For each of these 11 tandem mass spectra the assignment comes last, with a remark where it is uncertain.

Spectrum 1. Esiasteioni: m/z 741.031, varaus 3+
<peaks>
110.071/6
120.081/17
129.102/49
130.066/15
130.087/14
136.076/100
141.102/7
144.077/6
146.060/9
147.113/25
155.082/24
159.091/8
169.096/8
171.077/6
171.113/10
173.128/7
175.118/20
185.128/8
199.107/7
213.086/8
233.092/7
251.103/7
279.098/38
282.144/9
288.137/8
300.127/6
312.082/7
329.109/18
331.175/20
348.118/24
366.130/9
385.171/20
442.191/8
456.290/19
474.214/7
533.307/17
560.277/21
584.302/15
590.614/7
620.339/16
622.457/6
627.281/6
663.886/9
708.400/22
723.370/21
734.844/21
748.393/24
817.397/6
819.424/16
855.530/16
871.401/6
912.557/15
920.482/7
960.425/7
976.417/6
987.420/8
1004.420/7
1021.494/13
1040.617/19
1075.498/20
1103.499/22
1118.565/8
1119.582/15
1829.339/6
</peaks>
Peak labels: y1 +R(+10.01) (185.128); y5 (533.307); y6 +S (620.339); y8 +GA (748.393); y9 +A (819.424); y10 +T (920.482); y12 +PT (1118.565); b7 (1004.420); b8 +V (1103.499); b4-H2O (627.281); b7-NH3 (987.420); a8 (1075.498); immonium Y (136.076); immonium W (159.091)
Potential peptides: {"R(+10.01)YWEEETVPTTAGASPGPPR(+10.01)": 0.90}

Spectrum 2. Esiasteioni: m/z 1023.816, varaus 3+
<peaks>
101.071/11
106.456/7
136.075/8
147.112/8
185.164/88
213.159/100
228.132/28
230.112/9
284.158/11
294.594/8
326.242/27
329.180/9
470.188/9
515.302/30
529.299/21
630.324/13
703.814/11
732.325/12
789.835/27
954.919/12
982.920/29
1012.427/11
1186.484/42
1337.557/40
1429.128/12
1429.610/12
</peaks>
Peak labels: y4 (515.302); y5 +D (630.324); y11^2 (703.814); y12^2 +G (732.325); y13^2 +D (789.835); y17^2 (982.920); y20^2 +YED (1186.484); y25^2 (1429.128); b2 +LV (213.159); b3 +I (326.242); a2 (185.164); immonium Y (136.075)
Potential peptides: {"LVIASTLYEDGTLDDGEYNPTD(+57.02)DRPSR": 0.15, "LVIASTLYEDGTLDDGE(+57.02)YNPTDDRPSR": 0.15}

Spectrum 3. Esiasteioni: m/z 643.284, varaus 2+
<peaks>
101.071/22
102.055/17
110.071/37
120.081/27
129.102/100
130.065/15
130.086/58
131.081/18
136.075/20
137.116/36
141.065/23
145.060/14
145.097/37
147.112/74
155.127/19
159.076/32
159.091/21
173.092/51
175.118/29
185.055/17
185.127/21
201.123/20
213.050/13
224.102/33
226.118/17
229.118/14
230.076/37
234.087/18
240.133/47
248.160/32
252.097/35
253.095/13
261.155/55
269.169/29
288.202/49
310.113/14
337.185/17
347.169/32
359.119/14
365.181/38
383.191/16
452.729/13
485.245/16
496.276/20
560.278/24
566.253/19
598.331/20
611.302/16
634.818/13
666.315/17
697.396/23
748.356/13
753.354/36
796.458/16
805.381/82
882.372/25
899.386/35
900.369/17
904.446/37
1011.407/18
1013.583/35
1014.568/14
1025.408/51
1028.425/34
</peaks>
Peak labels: y1 +K (147.112); y2 +N (261.155); y8 (899.386); y9 +E (1028.425); b2 +GT (159.076); b10 (1025.408); y1-H2O (129.102); y1-NH3 (130.086); y9-NH3 (1011.407); b2-H2O (141.065); b3-H2O (240.133); a2 (131.081); immonium E (102.055); immonium F (120.081)
Potential peptides: {"GTVEGFEPADNK, carrying a sodium ion in place of a proton (+21.982 Da) at an undetermined site": 0.40}

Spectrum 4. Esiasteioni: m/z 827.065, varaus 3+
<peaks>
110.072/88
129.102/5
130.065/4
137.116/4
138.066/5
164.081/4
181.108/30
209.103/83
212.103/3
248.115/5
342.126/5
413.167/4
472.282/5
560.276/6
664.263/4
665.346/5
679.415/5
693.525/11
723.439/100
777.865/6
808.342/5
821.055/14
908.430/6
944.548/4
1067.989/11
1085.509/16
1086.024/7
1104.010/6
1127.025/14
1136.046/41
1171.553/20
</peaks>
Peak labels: y6 (665.346); y8 +R(+10.01)I (944.548); y18^2 (1085.509); y19^2 +T (1136.046); y20^2 +A (1171.553); b2 +HA (209.103); y1-H2O (137.116); y19-H2O^2 (1127.025); a2 (181.108); prec-H2O^3 (821.055); immonium H (110.072)
Potential peptides: {"HATAEEVEEEER(+10.01)DR(+10.01)IPGPVC(+57.02)K(+8.01)": 0.80}

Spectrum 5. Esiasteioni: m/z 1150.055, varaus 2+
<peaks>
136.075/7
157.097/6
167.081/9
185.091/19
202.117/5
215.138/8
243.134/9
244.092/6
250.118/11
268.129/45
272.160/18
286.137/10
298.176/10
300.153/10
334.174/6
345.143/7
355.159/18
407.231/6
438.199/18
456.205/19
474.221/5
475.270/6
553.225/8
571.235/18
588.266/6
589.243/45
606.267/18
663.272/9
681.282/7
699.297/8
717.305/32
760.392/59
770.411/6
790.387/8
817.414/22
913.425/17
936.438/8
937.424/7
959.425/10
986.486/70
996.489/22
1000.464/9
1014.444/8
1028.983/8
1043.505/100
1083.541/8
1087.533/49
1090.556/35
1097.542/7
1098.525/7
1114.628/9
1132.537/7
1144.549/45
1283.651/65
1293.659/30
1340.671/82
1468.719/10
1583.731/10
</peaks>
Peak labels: y7 (760.392); y9 +PE(+57.02) (1043.505); y10 +T (1144.549); y12 +PV (1340.671); y13 +Q (1468.719); y19^2 (1028.983); b2 +LE (243.134); b9 (959.425); a2 (215.138); int(PST-H2O) (268.129); int(PST) (286.137); int(PVT) (298.176); int(PSTSTD) (589.243)
Potential peptides: {"LEPSTSTDQPVTPE(+57.02)PTSQATR": 0.35}

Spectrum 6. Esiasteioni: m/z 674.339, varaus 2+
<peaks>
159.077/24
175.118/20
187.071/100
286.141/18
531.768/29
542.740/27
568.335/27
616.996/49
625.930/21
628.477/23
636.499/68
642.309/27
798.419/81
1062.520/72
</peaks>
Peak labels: y1 +R (175.118); y4 +H(+57.02)AK (568.335); y6 +TE (798.419); y8 +TY (1062.520); y8^2 (531.768); b2 +DA (187.071); b3 +V (286.141); a2 (159.077)
Potential peptides: {"DAVTYTEH(+57.02)AKR": 0.50, "DAVTYTEHAK(+57.02)R": 0.20}

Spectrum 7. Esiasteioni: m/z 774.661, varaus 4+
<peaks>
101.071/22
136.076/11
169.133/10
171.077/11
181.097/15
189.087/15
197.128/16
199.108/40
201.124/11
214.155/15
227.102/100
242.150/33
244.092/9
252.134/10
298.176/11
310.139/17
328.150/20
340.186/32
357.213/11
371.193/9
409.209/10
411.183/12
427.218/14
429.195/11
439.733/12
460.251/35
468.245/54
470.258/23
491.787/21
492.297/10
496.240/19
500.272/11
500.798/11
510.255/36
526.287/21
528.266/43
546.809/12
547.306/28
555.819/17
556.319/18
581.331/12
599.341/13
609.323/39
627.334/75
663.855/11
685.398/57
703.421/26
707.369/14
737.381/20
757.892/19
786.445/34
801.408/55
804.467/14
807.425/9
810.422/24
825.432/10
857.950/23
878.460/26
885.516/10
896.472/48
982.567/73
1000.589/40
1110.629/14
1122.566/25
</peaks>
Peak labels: y4 (470.258); y6 +PK(+8.01) (703.421); y7 +T (804.467); y9 +PV (1000.589); y9^2 (500.798); y15^2 (810.422); b2 +TP (199.108); b3 +E (328.150); b4 +T (429.195); b5 +V (528.266); b6 +V (627.334); b8 +PT (825.432); b9 +A (896.472); b11 +PE (1122.566); y10-H2O (1110.629); y10-H2O^2 (555.819); y10-NH3^2 (556.319); y12-H2O^2 (663.855); y13-H2O^2 (707.369); y14-H2O^2 (757.892); y15-H2O^2 (801.408); y16-H2O^2 (857.950); b2-H2O (181.097); b3-H2O (310.139); b4-H2O (411.183); b5-H2O (510.255); b6-H2O (609.323); b8-H2O (807.425); b9-H2O (878.460); a5 (500.272); a6 (599.341); int(VP-CO) (169.133); int(ST-H2O) (171.077); int(ST) (189.087); int(VP) (197.128); int(TV) (201.124); int(LQ-CO) (214.155); int(PE) (227.102); int(LQ) (242.150); int(DQ) (244.092); int(VPT) (298.176); int(PEL) (340.186); int(ELQ) (371.193); int(PETV) (427.218); int(PELQ) (468.245); int(PTAPE) (496.240); int(PETVV) (526.287); int(PELQI) (581.331); immonium Q (101.071)
Potential peptides: {"TPETVVPTAPELQISTSTDQPVTPK(+8.01)PTSR(+10.01)": 0.90}

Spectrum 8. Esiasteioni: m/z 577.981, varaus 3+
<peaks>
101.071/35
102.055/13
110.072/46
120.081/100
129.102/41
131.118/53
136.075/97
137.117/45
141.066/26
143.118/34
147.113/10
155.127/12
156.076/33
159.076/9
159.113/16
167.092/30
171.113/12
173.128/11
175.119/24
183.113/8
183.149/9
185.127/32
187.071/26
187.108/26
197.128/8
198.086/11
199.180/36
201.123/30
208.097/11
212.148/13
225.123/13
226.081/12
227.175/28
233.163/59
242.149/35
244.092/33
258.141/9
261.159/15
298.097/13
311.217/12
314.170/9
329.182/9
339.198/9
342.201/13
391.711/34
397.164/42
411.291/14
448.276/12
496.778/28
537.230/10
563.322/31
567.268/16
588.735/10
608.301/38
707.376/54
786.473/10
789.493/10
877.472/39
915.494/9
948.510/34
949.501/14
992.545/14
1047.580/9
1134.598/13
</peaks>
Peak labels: y1 +K(+8.01) (155.127); y2 +G (212.148); y3 +V (311.217); y4 +H (448.276); y5 +C(+57.02) (608.301); y6 +V (707.376); y8 +GI (877.472); y9 +A (948.510); y10 +V (1047.580); y11 +S (1134.598); b2 +LQ (242.149); y1-H2O (137.117); b2-NH3 (225.123); int(GEG-H2O) (226.081); int(GEG) (244.092); int(VC(+57.02)H) (397.164); immonium Q (101.071); immonium E (102.055); immonium H (110.072)
Potential peptides: {"LQGEGLSVAGIVC(+57.02)HVGK(+8.01)": 0.99}

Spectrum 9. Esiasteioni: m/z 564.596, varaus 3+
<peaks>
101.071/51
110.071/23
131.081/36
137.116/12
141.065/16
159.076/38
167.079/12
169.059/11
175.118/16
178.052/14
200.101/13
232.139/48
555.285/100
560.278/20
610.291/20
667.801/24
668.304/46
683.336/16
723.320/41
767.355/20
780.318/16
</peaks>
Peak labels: y1 +R (175.118); y2 +G (232.139); y5 +PPE (555.285); y6 +Q (683.336); y11^2 (610.291); y12^2 +D (667.801); y14^2 +AQ (767.355); b2 +AS (159.076); y13-NH3^2 (723.320); b2-H2O (141.065); a2 (131.081); int(AQ) (200.101); immonium Q (101.071); immonium H (110.071)
Potential peptides: {"ASAQDAGDH(+57.02)VQPPEGR": 0.20, "ASAQDAGD(+57.02)HVQPPEGR": 0.15}

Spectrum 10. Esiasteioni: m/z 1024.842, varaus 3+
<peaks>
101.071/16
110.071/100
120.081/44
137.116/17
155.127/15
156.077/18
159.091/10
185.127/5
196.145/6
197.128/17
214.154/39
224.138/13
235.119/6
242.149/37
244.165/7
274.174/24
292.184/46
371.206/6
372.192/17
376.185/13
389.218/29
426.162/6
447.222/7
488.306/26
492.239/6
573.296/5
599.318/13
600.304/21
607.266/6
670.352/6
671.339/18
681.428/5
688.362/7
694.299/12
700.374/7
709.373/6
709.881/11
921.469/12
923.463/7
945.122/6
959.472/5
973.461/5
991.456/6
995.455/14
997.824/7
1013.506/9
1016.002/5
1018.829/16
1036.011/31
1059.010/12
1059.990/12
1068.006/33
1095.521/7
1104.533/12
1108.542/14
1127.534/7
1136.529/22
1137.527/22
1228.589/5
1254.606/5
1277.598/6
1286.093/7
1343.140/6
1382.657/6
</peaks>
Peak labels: y1 +K(+8.01) (155.127); y2 +H (292.184); y4 +PV (488.306); y9^2 (573.296); y18^2 (1068.006); y19^2 +H (1136.529); y22^2 +DAI (1286.093); b2 +QL (242.149); b3 +F (389.218); b6 +LDA (688.362); b19^2 (1104.533); b21^2 +TM(+15.99) (1228.589); y1-H2O (137.116); y2-H2O (274.174); y18-CH4SO^2 (1036.011); y18-H2O^2 (1059.010); y19-H2O^2 (1127.534); y22-NH3^2 (1277.598); b2-H2O (224.138); b3-H2O (371.206); b3-NH3 (372.192); b5-H2O (599.318); b5-NH3 (600.304); b6-H2O (670.352); b6-NH3 (671.339); b8-NH3 (921.469); b24-NH3^2 (1382.657); a1 (101.071); a2 (214.154); prec-H2O^3 (1018.829); int(AI) (185.127); int(PV) (197.128); int(HP) (235.119); int(FLD) (376.185); int(FLDA) (447.222); immonium H (110.071); immonium F (120.081)
Potential peptides: {"QLFLDAIHPTEAIFSEDR(+10.01)NTM(+15.99)EPVHK(+8.01)": 0.90}

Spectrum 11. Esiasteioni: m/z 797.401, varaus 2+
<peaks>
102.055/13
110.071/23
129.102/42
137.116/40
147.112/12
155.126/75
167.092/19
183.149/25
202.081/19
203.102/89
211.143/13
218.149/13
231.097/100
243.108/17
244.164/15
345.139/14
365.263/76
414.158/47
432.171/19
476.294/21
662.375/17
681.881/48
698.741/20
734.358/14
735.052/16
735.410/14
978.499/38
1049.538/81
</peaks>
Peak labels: y1 +K(+8.01) (155.126); y3 +PI (365.263); y8 (978.499); y9 +A (1049.538); b2 +TE (231.097); b3 +N (345.139); b4 +S (432.171); y1-H2O (137.116); y4-NH3 (476.294); b4-H2O (414.158); a2 (203.102); int(PI-CO) (183.149); int(NS) (202.081); int(PI) (211.143); int(NQ) (243.108); immonium E (102.055)
Potential peptides: {"TENSLANENQQPIK(+8.01)": 0.99}

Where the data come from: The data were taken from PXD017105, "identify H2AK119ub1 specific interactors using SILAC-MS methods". The sample under study is from Homo sapiens. The sample: strain: HEK293T; material: nuclear extract pull-down; extract: mononucleosome pull-down, in-gel digest; bait: H2AK119ub1 mononucleosome and unmodified H2A mononucleosome mixed. Enzyme: trypsin. Instrument: Q Exactive; fragmentation: HCD.